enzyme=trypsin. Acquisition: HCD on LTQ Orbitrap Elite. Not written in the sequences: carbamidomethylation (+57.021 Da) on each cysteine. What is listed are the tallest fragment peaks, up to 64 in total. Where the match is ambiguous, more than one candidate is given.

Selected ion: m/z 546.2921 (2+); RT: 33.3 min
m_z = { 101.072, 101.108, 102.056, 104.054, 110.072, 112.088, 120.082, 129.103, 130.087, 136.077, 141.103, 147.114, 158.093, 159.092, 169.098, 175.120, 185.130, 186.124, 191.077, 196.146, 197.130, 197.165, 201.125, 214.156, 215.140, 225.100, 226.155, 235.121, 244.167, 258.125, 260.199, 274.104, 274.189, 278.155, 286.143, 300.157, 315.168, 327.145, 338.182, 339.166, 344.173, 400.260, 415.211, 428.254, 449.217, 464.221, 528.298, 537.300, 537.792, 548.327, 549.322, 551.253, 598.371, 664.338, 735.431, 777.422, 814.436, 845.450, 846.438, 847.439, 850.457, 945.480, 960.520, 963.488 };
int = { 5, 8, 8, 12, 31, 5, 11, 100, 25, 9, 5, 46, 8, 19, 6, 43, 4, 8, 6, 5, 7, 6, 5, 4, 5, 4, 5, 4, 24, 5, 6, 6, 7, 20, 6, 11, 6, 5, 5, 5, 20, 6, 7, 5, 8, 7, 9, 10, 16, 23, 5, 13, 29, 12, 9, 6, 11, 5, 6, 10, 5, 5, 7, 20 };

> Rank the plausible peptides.
* KGEILSGEMK: 90%

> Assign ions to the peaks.
y1 147.114, y2 278.155, y4 464.221, y5 551.253, y6 664.338, y7 777.422, y9 963.488, b2 186.124, b3 315.168, b4 428.254, b8 814.436, b9 945.480, y1-H2O 129.103, y1-NH3 130.087, b2-NH3 169.098, a1 101.108, a4 400.260, internal SGE 274.104, internal GEI 300.157, imm. E 102.056, imm. M 104.054

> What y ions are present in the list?
y1, y2, y4, y5, y6, y7 and y9.

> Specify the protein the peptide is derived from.
Tryptophan--tRNA ligase, cytoplasmic (WRS1, Q5A3P4), residues 360 to 369.

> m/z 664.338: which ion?
Assignment for m/z 664.338: y6, i.e. the last 6 residues (LSGEMK), charge 1+.

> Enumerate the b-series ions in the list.
b2, b3, b4, b8 and b9.